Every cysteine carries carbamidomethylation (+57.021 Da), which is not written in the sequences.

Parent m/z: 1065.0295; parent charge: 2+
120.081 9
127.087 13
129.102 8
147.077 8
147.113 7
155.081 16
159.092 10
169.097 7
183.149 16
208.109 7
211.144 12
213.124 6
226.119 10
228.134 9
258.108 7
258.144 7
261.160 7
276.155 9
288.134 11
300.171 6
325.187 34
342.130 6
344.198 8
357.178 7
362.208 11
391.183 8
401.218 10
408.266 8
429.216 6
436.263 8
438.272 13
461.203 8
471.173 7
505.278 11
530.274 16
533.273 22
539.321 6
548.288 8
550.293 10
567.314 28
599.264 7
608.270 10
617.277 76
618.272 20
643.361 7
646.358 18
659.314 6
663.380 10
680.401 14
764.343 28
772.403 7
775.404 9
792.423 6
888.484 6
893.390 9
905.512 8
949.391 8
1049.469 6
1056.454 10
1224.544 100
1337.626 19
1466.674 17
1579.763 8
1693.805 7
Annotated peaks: {"1224.544": "y10", "617.277": "y5", "325.187": "internal PLN", "567.314": "internal PLNLE", "764.343": "y6", "533.273": "b6-NH3", "1337.626": "y11", "646.358": "b7-NH3", "1466.674": "y12", "183.149": "internal PL-CO", "155.081": "b2", "680.401": "internal PLNLEI", "438.272": "internal PLNL", "127.087": "a2", "211.144": "internal PL", "608.270": "internal PAYEF", "226.119": "b3", "550.293": "b6", "663.380": "b7", "1056.454": "y8", "893.390": "y7", "276.155": "y2", "228.134": "internal LN", "120.081": "imm F", "775.404": "b8-NH3", "129.102": "y1-H2O", "1579.763": "y13", "436.263": "b5", "461.203": "internal PAYE", "905.512": "b9", "391.183": "y3", "1693.805": "y14", "471.173": "internal PEDE", "208.109": "b3-H2O", "357.178": "internal NLE", "599.264": "y5-H2O", "169.097": "internal PA", "258.144": "y2-H2O", "147.113": "y1", "342.130": "internal PED", "792.423": "b8", "888.484": "b9-NH3"}
Top candidate: GPAPLNLEIPAYEFPEDEK
Reliability: confident
Close rivals: none
PTMs: none; Chemical formula: C98H145N21O32; Theoretical neutral mass: 2128.0365 Da; Error: +3.8 ppm; Bonds covered: 14 of 18; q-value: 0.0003; Observed mass: 2128.044 Da

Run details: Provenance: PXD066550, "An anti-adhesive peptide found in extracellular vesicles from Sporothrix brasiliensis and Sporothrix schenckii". Organism: Sporothrix sp. Enzymatic digestion was performed using trypsin. Measured on Orbitrap Exploris 480 (HCD).